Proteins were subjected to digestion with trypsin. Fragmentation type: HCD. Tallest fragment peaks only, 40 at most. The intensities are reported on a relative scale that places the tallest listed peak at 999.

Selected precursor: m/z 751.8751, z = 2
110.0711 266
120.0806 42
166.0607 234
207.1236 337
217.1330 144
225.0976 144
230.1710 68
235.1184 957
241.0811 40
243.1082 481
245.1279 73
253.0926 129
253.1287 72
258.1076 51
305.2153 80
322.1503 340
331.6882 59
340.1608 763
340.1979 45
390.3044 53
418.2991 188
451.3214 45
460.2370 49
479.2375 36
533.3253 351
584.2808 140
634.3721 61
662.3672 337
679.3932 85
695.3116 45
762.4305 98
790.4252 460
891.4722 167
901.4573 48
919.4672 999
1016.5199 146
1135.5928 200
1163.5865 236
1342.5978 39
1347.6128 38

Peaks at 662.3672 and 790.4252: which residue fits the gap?
The gap comes to 128.0580. The residue that fits is glutamine (Q), residue mass 128.0586.

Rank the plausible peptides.
(tmtpro)-LDEQEPFPHS - secure

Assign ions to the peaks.
ion	m/z
imm. H	110.0711
imm. F	120.0806
int PH-CO	207.1236
int PF-CO	217.1330
y2-H2O	225.0976
int PH	235.1184
y2	243.1082
int PF	245.1279
int EQ	258.1076
intact tag	305.2153
y3-H2O	322.1503
y3	340.1608
a1	390.3044
b1	418.2991
int PFPH	479.2375
b2	533.3253
y5	584.2808
a3	634.3721
b3	662.3672
y6-H2O	695.3116
a4	762.4305
b4	790.4252
a5	891.4722
b5-H2O	901.4573
b5	919.4672
b6	1016.5199
a7	1135.5928
b7	1163.5865

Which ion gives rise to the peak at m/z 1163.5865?
m/z 1163.5865 is labelled b7, which refers to the first 7 residues (LDEQEPF), charge 1+.

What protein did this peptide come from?
Glutamyl-tRNA(Gln) amidotransferase subunit C, mitochondrial (GATC, O43716), residues 127 to 136.

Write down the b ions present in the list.
b1, b2, b3, b4, b5, b6 and b7.

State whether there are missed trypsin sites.
No missed cleavages.